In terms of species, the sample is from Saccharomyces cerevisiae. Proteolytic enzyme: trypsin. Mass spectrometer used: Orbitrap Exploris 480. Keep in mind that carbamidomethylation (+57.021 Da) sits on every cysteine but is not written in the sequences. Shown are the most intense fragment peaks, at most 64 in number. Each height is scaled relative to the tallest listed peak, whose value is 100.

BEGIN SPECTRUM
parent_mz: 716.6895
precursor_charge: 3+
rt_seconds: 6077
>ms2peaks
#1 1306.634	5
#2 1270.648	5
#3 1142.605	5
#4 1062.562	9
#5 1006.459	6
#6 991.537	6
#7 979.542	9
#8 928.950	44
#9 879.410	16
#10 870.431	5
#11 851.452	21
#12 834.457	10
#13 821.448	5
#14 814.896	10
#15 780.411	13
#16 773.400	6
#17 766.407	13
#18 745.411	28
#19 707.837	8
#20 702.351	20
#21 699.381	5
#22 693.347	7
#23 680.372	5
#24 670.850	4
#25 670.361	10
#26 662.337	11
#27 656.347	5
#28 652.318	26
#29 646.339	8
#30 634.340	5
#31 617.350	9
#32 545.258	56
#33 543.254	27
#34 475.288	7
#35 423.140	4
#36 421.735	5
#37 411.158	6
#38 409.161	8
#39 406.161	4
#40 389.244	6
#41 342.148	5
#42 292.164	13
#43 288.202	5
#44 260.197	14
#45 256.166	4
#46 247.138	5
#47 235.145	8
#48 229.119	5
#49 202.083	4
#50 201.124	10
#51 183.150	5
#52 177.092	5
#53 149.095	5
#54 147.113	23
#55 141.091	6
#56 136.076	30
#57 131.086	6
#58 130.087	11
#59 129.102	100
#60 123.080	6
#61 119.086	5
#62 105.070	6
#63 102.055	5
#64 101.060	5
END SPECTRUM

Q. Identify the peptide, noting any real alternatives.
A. {"YKVENEDQYKAYLDELK": "99%"}

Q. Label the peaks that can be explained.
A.
- y1, 147.11
- y2, 260.20
- y3, 389.24
- y5, 617.35
- y6, 780.41
- y7, 851.45
- y8, 979.54
- y9, 1142.61
- y10, 1270.65
- y11^2, 693.35
- y13^2, 814.90
- y14^2, 879.41
- y15^2, 928.95
- y16^3, 662.34
- b2, 292.16
- b8, 1006.46
- y1-H2O, 129.10
- y1-NH3, 130.09
- immonium E, 102.06
- immonium Y, 136.08